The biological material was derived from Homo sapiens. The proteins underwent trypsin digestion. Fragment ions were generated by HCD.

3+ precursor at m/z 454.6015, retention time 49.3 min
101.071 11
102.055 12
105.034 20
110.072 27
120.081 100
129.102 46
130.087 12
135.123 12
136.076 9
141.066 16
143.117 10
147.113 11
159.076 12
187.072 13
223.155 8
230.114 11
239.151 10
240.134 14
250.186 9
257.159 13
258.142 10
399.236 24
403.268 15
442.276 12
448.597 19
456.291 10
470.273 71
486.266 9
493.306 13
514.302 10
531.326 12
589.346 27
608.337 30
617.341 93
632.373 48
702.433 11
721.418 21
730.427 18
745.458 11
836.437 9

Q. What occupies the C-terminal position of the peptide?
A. Lysine, symbol K.

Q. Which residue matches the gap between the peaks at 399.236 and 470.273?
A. Observed difference: 71.037. Matching residue: alanine (A). Residue mass: 71.037.

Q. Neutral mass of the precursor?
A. 1360.783 Da [(m/z − 1.00728) × 3].

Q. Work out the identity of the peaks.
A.
147.113 y1 +K
403.268 y3 +KQ
531.326 y4 +Q
632.373 y5 +T
745.458 y6 +L
399.236 b3 +RLE
470.273 b4 +A
617.341 b5 +F
730.427 b6 +L
129.102 y1-18
130.087 y1-17
257.159 y2-18
258.142 y2-17
514.302 y4-17
442.276 a4
589.346 a5
702.433 a6
448.597 prec-18(3+)
230.114 int(TQ)
486.266 int(TQKQ)
101.071 imm. Q
102.055 imm. E
120.081 imm. F

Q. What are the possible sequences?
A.
1) RLEAFLTQKQK - almost certain

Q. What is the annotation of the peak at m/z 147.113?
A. It is y1 at m/z 147.113: the last residue (K), charge 1+.

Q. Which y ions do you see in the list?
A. y1, y3, y4, y5 and y6.